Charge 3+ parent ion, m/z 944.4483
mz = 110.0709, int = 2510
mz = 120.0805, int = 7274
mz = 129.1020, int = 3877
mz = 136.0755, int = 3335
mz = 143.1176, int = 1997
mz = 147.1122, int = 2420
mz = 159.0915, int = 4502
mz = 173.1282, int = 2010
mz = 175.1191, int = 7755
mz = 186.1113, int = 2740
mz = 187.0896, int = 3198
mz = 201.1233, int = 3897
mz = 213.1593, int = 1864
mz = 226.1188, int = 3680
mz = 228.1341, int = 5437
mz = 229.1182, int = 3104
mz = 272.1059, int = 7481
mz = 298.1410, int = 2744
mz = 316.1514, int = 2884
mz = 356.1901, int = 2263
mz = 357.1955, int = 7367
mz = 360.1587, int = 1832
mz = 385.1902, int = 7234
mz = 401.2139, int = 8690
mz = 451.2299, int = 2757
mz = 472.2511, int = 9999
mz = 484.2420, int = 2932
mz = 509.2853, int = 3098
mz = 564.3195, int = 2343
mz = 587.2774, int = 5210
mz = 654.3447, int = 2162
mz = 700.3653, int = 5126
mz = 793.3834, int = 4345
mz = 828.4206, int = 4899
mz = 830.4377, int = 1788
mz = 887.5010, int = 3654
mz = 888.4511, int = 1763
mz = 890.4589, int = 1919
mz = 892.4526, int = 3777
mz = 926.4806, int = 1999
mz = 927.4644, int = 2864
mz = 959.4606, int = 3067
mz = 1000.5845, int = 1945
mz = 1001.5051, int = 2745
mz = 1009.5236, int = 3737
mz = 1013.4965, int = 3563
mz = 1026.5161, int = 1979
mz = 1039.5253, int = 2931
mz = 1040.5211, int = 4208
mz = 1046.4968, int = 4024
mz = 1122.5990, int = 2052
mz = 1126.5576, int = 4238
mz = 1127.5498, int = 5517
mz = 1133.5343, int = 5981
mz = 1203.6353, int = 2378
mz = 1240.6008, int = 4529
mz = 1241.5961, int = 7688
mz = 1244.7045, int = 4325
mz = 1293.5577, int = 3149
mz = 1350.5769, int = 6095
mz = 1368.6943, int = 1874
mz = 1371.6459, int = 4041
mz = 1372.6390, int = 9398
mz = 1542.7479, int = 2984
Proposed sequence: AGVQPGTIDGILMDLGC(cam)SSMQLDAPER [99%]
Mods: carbamidomethylation on C17
Elemental formula: C117H195N33O42S3
Share of listed intensity explained: 35%
Bond coverage: 15 of 26
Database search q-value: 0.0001
Protein match: 12S rRNA N(4)-cytidine methyltransferase METTL15 (Mettl15, Q9DCL4)
Organism: Mus musculus
Precursor neutral mass: 2830.323 Da
Annotation: 175.1191 = y1; 228.1341 = b3; 298.1410 = int. APE; 356.1901 = b4; 360.1587 = int. LMD; 401.2139 = y3; 472.2511 = y4; 484.2420 = int. PGTID; 587.2774 = y5; 700.3653 = y6; 828.4206 = y7; 959.4606 = y8; 1009.5236 = b11; 1046.4968 = y9; 1133.5343 = y10; 1293.5577 = y11; 1350.5769 = y12; 1368.6943 = b14; 1371.6459 = y26-H2O²⁺

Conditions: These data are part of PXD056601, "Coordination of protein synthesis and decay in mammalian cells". This sample is of Mus musculus origin. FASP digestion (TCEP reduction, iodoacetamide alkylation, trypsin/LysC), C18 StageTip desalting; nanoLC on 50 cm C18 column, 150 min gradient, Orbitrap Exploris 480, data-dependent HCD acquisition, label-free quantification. Protease used: trypsin. Acquisition details: instrument Orbitrap Exploris 480, fragmentation HCD.